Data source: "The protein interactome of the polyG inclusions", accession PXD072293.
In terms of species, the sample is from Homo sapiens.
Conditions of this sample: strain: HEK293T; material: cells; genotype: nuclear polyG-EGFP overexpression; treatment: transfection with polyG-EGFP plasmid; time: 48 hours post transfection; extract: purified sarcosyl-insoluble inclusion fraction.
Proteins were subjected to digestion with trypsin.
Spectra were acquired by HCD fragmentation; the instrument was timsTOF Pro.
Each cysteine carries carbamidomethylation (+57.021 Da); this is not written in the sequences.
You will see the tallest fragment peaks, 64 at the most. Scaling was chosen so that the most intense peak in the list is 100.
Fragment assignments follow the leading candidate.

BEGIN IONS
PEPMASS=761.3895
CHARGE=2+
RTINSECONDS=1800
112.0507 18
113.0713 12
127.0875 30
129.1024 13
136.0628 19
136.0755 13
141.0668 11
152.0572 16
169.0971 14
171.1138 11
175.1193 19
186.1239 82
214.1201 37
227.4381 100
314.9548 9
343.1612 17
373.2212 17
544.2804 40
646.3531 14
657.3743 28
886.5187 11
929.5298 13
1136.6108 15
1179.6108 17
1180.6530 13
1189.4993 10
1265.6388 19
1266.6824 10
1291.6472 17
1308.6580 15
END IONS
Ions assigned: imm(Y) (136.08); int(LG) (171.11); y1 (175.12); a2 (186.12); b2 (214.12); b3 (343.16); y3 (373.22); y5 (544.28); y6 (657.37); y8 (929.53); y10 (1179.61); y11-NH3 (1291.65); y11 (1308.66)
Ranking: {"NVESYTK[Carbamyl]LGNPTR": "80%"}
Neutral mass: 1520.764 Da